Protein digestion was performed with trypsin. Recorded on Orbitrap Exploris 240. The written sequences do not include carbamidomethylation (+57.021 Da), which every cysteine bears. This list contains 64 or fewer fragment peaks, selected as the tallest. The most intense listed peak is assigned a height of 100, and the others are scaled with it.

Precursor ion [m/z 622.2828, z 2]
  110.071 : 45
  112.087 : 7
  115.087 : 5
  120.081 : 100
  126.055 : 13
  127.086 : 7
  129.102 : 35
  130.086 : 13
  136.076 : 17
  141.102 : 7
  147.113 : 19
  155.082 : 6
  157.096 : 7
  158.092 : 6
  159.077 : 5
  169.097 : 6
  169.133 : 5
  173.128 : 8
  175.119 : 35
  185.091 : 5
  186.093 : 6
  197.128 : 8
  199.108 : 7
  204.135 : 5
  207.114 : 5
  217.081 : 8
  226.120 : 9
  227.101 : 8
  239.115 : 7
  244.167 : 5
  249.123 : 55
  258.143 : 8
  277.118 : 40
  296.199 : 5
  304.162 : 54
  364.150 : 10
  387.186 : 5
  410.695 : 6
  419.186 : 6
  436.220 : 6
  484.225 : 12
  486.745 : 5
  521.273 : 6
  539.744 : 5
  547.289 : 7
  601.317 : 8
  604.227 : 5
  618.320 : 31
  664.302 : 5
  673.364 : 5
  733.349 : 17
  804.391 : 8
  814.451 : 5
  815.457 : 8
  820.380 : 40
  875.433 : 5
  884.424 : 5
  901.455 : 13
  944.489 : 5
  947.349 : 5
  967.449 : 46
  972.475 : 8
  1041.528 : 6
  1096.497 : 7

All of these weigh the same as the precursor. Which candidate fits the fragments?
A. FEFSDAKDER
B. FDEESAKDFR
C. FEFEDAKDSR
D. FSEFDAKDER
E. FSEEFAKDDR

A, i.e. FEFSDAKDER. Matched b and y ions stand at 12 for A, 2 for B, 7 for C, 8 for D and 3 for E.

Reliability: very strong, 99%
Explained peaks: 175.119 y1, 304.162 y2, 419.186 y3, 547.289 y4, 618.320 y5, 733.349 y6, 820.380 y7, 410.695 y7^2, 967.449 y8, 484.225 y8^2, 1096.497 y9, 277.118 b2, 158.092 y1-NH3, 539.744 y9-H2O^2, 249.123 a2, 364.150 internal-EFS, 112.087 immonium R-NH3, 120.081 immonium F